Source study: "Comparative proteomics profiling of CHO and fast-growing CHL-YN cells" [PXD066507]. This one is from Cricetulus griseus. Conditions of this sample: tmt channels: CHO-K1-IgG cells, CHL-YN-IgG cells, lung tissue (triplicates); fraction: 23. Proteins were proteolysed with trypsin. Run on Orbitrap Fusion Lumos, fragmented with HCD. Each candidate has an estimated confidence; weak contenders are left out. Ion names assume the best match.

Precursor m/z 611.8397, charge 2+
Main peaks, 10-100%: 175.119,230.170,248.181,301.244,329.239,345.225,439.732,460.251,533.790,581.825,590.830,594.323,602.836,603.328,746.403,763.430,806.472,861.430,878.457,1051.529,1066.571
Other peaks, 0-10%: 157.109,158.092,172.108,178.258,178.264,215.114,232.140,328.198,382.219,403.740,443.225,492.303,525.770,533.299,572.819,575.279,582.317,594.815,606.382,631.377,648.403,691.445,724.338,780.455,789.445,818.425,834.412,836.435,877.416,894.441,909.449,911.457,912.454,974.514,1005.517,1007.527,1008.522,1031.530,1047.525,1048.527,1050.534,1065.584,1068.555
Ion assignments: 175.119: y_1 +R, 232.140: y_2 +G, 345.225: y_3 +I, 460.251: y_4 +D, 575.279: y_5 +D, 894.441: y_7 +YR, 329.239: b_1 +(+229.16)-V, 492.303: b_2 +Y, 648.403: b_3 +R, 763.430: b_4 +D, 382.219: b_4²⁺, 878.457: b_5 +D, 439.732: b_5²⁺, 157.109: y_1-H2O, 158.092: y_1-NH3, 215.114: y_2-NH3, 328.198: y_3-NH3, 443.225: y_4-NH3, 877.416: y_7-NH3, 631.377: b_3-NH3, 746.403: b_4-NH3, 861.430: b_5-NH3, 974.514: b_6-NH3, 1031.530: b_7-NH3, 301.244: a_1, 602.836: parent-H2O²⁺, 603.328: parent-NH3²⁺, 230.170: intact tag
Best match: (+229.16)-VYRDDIGR
Reliability: 0.99
Error: -1.7 ppm
Share of listed intensity explained: 64%
Bonds covered: 7 of 7
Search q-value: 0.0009
Species: Cricetulus griseus
Measured neutral mass: 1221.665 Da